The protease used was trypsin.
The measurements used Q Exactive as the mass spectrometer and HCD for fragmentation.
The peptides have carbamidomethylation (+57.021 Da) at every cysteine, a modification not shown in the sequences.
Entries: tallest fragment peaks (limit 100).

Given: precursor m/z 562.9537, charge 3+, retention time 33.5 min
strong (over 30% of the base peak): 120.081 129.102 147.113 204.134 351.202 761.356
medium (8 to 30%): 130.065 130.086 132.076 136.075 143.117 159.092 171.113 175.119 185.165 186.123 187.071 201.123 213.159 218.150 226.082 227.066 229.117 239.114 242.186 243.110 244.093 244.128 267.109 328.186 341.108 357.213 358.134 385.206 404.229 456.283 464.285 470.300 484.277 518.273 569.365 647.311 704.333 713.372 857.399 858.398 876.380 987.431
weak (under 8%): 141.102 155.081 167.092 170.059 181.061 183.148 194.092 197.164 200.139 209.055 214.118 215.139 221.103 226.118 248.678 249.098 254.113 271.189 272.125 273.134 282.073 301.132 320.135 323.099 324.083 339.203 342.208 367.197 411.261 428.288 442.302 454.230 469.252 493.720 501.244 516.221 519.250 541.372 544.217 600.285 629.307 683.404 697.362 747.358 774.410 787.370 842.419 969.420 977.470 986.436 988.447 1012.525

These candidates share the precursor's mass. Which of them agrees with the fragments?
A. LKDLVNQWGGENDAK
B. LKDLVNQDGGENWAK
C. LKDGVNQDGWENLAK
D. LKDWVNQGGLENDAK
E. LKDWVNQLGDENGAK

B
Matched b and y ions by option: 11 for A, 15 for B, 5 for C, 6 for D and 5 for E.

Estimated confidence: very strong
Fragment ions: 147.113 (y1) | 218.150 (y2) | 404.229 (y3) | 518.273 (y4) | 647.311 (y5) | 704.333 (y6) | 761.356 (y7) | 876.380 (y8) | 787.370 (y14^2) | 242.186 (b2) | 357.213 (b3) | 470.300 (b4) | 569.365 (b5) | 683.404 (b6) | 342.208 (b6^2) | 129.102 (y1-H2O) | 130.086 (y1-NH3) | 200.139 (y2-H2O) | 201.123 (y2-NH3) | 501.244 (y4-NH3) | 629.307 (y5-H2O) | 986.436 (y9-H2O) | 987.431 (y9-NH3) | 493.720 (y9-H2O^2) | 600.285 (y11-H2O^2) | 339.203 (b3-H2O) | 442.302 (a4) | 541.372 (a5) | 226.082 (internal-GGE-H2O) | 244.093 (internal-GGE) | 328.186 (internal-DLV) | 358.134 (internal-NQD) | 456.283 (internal-KDLV) | 159.092 (imm(W))